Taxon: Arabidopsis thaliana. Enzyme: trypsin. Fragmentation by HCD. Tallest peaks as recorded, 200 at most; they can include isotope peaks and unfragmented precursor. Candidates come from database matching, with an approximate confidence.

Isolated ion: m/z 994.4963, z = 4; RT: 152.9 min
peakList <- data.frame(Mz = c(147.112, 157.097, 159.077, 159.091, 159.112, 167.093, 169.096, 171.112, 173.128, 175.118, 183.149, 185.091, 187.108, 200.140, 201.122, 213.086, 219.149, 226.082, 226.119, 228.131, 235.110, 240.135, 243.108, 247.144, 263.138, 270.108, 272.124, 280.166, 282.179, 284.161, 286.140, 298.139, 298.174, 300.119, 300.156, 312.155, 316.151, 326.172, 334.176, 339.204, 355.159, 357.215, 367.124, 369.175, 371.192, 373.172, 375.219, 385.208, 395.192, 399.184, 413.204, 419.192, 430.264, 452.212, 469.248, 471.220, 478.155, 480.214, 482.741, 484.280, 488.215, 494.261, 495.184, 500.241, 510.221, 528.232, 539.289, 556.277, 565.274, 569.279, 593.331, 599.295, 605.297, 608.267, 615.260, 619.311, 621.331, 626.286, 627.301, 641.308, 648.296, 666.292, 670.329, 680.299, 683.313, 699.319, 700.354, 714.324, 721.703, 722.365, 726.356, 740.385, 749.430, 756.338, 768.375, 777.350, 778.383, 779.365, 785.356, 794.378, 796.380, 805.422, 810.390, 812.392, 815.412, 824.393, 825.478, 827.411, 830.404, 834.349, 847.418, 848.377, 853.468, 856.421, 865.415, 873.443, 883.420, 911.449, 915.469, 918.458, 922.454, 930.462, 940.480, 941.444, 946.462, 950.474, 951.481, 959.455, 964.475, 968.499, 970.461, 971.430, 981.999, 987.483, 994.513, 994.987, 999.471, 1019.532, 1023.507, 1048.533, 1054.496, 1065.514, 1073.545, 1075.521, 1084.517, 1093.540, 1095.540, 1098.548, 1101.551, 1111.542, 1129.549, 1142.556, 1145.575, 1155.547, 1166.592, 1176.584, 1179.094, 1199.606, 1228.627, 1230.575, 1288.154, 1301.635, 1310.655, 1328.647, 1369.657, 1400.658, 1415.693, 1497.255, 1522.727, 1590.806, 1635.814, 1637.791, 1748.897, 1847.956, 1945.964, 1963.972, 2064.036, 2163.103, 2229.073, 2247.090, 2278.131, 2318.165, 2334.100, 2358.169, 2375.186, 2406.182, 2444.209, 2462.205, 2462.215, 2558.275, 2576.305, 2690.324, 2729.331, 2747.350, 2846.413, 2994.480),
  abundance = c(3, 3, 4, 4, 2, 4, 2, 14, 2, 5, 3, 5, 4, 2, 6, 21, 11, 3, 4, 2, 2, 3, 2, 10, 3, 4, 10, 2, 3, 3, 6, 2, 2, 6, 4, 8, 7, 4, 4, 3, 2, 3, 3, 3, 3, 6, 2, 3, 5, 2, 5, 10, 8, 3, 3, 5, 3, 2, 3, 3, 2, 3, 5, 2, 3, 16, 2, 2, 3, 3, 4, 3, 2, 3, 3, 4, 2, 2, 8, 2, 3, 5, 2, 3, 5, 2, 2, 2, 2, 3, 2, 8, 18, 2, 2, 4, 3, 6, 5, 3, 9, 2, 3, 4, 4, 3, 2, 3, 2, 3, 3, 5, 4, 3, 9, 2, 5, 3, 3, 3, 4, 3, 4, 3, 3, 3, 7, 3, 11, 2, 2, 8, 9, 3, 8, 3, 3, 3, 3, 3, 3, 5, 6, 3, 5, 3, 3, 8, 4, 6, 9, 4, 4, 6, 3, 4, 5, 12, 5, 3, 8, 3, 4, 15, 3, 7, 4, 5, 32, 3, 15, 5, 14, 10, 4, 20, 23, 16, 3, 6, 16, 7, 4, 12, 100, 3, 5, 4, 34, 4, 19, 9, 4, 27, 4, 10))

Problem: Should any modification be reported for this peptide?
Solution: Reportable modification: yes; carbamidomethylation on H25.

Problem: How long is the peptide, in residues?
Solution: The peptide has 36 residues.

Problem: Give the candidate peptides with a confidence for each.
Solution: AVENGPDLSVFVGDLSPDVTDVLLH(cam)ETFSDRYPSVK
Certainty: 90%
Could also be: -

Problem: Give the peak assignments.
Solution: 147.112 y1 | 430.264 y4 | 593.331 y5 | 749.430 y6 | 375.219 y6++ | 951.481 y8 | 1098.548 y9 | 1199.606 y10 | 1328.647 y11 | 1522.727 y12 | 1635.814 y13 | 1748.897 y14 | 1847.956 y15 | 981.999 y16++ | 2064.036 y17 | 2163.103 y18 | 721.703 y18+++ | 2278.131 y19 | 2375.186 y20 | 2462.215 y21 | 1288.154 y22++ | 2690.324 y23 | 2747.350 y24 | 2846.413 y25 | 1497.255 y26++ | 171.112 b2 | 300.156 b3 | 471.220 b5 | 796.380 b8 | 883.420 b9 | 1129.549 b11 | 1228.627 b12 | 1400.658 b14 | 1945.964 y16-NH3 | 1023.507 y17-H2O++ | 1073.545 y18-NH3++ | 2358.169 y20-NH3 | 1179.094 y20-H2O++ | 2444.209 y21-H2O | 2558.275 y22-NH3 | 2729.331 y24-H2O | 779.365 b8-NH3 | 964.475 b10-H2O | 1111.542 b11-H2O | 1101.551 a11 | 157.097 internal VG | 159.112 internal SV-CO | 169.096 internal SV-H2O | 173.128 internal LS-CO | 185.091 internal SP | 187.108 internal SV | 201.122 internal LS | 213.086 internal PD | 219.149 internal VF-CO | 247.144 internal VF | 270.108 internal GPD | 272.124 internal VGD | 280.166 internal LSP-H2O | 284.161 internal PSV | 286.140 internal GDL | 298.139 internal DLS-H2O | 298.174 internal LSP | 300.119 internal SPD | 312.155 internal PDV | 316.151 internal DLS | 326.172 internal PDL | 334.176 internal SVF | 373.172 internal GDLS | 385.208 internal VGDL | 399.184 internal SPDV | 413.204 internal PDLS | 419.192 internal FVGD | 528.232 internal PDVTD | 627.301 internal PDVTDV

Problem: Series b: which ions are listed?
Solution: b2, b3, b5, b8, b9, b11, b12 and b14.

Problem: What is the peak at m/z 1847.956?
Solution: The peak at m/z 1847.956 comes from y15, that is, the last 15 residues (VLLHETFSDRYPSVK), charge 1+.